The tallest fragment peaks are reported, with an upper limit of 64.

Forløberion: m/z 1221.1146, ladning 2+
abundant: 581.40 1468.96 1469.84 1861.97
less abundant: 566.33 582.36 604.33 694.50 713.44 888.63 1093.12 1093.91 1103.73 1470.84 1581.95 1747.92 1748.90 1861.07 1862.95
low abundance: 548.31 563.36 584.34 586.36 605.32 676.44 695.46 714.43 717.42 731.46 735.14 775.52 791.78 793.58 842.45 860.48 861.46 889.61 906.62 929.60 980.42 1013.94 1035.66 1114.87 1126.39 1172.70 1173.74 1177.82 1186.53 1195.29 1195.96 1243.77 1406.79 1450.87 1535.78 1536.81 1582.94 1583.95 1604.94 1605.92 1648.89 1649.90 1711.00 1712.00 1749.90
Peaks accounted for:
- 563.36: y5-H2O
- 566.33: b5-H2O
- 581.40: y5
- 582.36: y5 iso1
- 584.34: b5
- 676.44: y6-H2O
- 694.50: y6
- 695.46: y6 iso1
- 713.44: b6-H2O
- 731.46: b6
- 735.14: y13++
- 775.52: y7-H2O
- 791.78: y14++
- 793.58: y7
- 842.45: b7-H2O
- 860.48: b7
- 861.46: b7 iso1
- 888.63: y8-H2O
- 906.62: y8
- 929.60: y16++
- 980.42: y17++
- 1035.66: y9
- 1093.12: y19++
- 1172.70: y10
- 1173.74: y10 iso1
- 1243.77: y11
- 1406.79: b12
- 1450.87: y13-H2O
- 1468.96: y13
- 1469.84: y13 iso1
- 1535.78: b13
- 1536.81: b13 iso1
- 1581.95: y14
- 1582.94: y14 iso1
- 1648.89: b14
- 1649.90: b14 iso1
- 1711.00: y15
- 1712.00: y15 iso1
- 1747.92: b15
- 1748.90: b15 iso1
- 1861.07: b16
- 1861.97: b16 iso1
Suggested sequence: (+27.99)-VEPETFEIPQAHEIVIPSYSK [85%]
Modified residues: formylation on the N-terminus
Formula: C112H169N25O36
Precursor mass error: -0.6 ppm
Share of listed intensity explained: 76%
Backbone bonds with an ion: 13 of 20
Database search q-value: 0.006
Source protein: SWI/SNF complex subunit SWI3 (SWI3, P32591)
Position in protein: 292-312
Observed mass: 2440.215 Da
Residues the ladder does not order: V1-E2, P3-E4, P9-Q10, P17-K21

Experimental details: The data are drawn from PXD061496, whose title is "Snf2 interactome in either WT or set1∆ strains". Sample source (organism): Saccharomyces cerevisiae. Recorded for this sample: material: Snf2-GFP affinity purification; extract: GFP nanobody pull-down, in-gel trypsin digest. Protein digestion was performed with trypsin. Spectra from Orbitrap Fusion. Fragment tolerance: 0.5 m/z.